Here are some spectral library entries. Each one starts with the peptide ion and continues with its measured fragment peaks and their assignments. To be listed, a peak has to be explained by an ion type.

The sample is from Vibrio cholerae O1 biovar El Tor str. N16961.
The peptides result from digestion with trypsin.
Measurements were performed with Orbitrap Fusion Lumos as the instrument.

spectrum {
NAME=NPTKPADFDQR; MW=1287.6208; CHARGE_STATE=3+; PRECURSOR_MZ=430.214
m/z  intensité (%)  attribution
120.08  50  immonium F
141.10  2  PA-CO internal
169.10  2  PA internal
171.11  3  PT-CO internal
175.12  8  y1
184.11  3  a2
195.08  5  b2-NH3
199.11  3  PT internal
209.61  2  y3++
212.10  2  b2
212.14  3  TK-H2O internal
230.15  8  TK internal
235.11  6  DF-CO internal
263.10  4  DF internal
283.14  10  y4++
284.12  10  PAD internal
285.17  3  y2-H2O
286.15  11  y2-NH3
296.12  3  b3-NH3
303.18  100  y2
327.20  2  PTK internal
392.20  11  y10+++
400.19  2  y3-H2O
401.18  4  y3-NH3
418.21  44  y3
424.70  11  y7++
436.22  1  b8++
488.74  4  y8++
539.27  2  y9++
546.22  5  PADFD internal
548.25  2  y4-NH3
565.27  29  y4
587.80  3  y10++
662.29  2  y5-H2O
680.30  16  y5
751.34  7  y6
830.38  1  y7-H2O
831.37  2  y7-NH3
848.39  46  y7
}
ID confidence: confident

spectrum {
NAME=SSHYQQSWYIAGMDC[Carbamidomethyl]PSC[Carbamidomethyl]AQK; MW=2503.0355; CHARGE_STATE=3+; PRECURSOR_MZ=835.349
m/z  intensité (%)  attribution
110.07  36  immonium H
129.10  51  y1-H2O
133.04  12  immonium C(cam)
136.08  100  immonium Y
147.11  24  y1
159.09  35  immonium W
346.21  11  y3
506.24  13  y4
603.25  17  b5
690.32  73  y6
731.31  29  b6
800.34  14  b7-H2O
819.35  17  b14-NH3++
850.36  39  y7
965.39  36  y8
986.42  26  b8-H2O
987.40  13  b8-NH3
1004.42  41  b8
1153.44  47  y10
1167.49  46  b9
1224.49  34  y11
1280.58  23  b10
}
ID confidence: confident

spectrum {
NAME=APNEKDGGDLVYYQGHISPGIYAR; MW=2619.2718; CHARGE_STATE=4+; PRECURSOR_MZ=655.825
m/z  intensité (%)  attribution
101.07  7  immonium Q
110.07  20  immonium H
136.08  40  immonium Y
141.10  10  a2
143.12  5  GI-CO internal
169.10  5  b2
171.11  4  GI internal
173.13  5  IS-CO internal
175.12  20  y1
201.12  11  IS internal
212.10  6  PN internal
323.15  5  QGH internal
405.22  6  GIYA internal
409.22  8  y3
442.69  9  b9++
486.21  6  YQGH internal
499.24  7  b10++
535.79  4  y10++
540.28  5  b5
579.32  6  y5
590.82  5  y11-H2O++
591.32  9  y11-NH3++
599.83  5  y11++
676.38  38  y6
681.36  29  y12++
762.88  49  y13++
763.40  100  y7
812.42  15  y14++
850.41  5  y23+++
859.47  7  y8-NH3
876.50  30  y8
884.37  26  b9
983.48  5  y18++
997.45  25  b10
1013.55  12  y9
1070.58  21  y10
1096.53  8  b11
1097.52  6  b21-H2O++
1198.62  6  y11
}
ID confidence: confident

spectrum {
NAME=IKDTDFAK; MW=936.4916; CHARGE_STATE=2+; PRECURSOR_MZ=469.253
m/z  intensité (%)  attribution
101.11  1  immonium K
120.08  3  immonium F
129.10  100  y1-H2O
130.09  7  y1-NH3
147.11  12  y1
200.14  2  y2-H2O
217.08  1  DT internal
218.15  11  y2
219.11  2  FA internal
225.16  2  b2-NH3
242.19  6  b2
244.13  2  KD internal
314.10  3  DTD-H2O internal
332.11  10  DTD internal
334.14  1  DFA internal
357.21  3  b3
364.15  2  TDF internal
365.22  14  y3
404.20  15  y7-NH3++
412.71  30  y7++
460.20  4  KDTD internal
460.74  1  prec-NH3++
479.18  5  DTDF internal
480.25  3  y4
573.29  2  b5
581.29  17  y5
678.31  9  y6-H2O
696.32  90  y6
720.36  1  b6
824.42  37  y7
}
ID confidence: confident

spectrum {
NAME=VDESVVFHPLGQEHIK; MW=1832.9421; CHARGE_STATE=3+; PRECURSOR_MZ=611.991
m/z  intensité (%)  attribution
102.06  7  immonium E
110.07  25  immonium H
120.08  7  immonium F
129.10  7  y1-H2O
130.09  4  y1-NH3
147.11  8  y1
187.11  37  a2
199.07  4  ES-H2O internal
215.10  45  b2
217.08  6  ES internal
245.08  11  DE internal
257.14  5  FH-CO internal
260.20  8  y2
285.13  14  FH internal
286.18  4  SVV internal
314.10  9  DES-H2O internal
316.15  6  a3
332.11  8  DES internal
344.15  8  b3
384.20  11  VFH internal
397.26  7  y3
413.17  16  b4-H2O
415.22  4  ESVV internal
431.18  10  b4
461.26  6  y8++
483.27  3  VVFH internal
512.24  3  b5-H2O
520.79  5  y9-H2O++
526.30  4  y4
529.79  13  y9++
530.24  4  b5
603.33  9  y10++
652.86  13  y11++
653.36  14  y11++ 13C
662.33  10  PLGQEH internal
702.40  12  y12++
711.38  11  y6
737.39  3  y13-NH3++
745.91  19  y13++
746.41  21  y13++ 13C
801.43  8  y14-H2O++
801.93  11  y14-NH3++
810.43  24  y14++
824.46  8  y7
858.94  5  y15-H2O++
859.43  6  y15-NH3++
867.95  29  y15++
868.45  41  y15++ 13C
903.51  5  y8-H2O
921.52  100  y8
1040.57  6  y9-H2O
1058.58  20  y9
1205.64  17  y10
1304.71  4  y11
1305.72  5  y11 13C
}
ID confidence: confident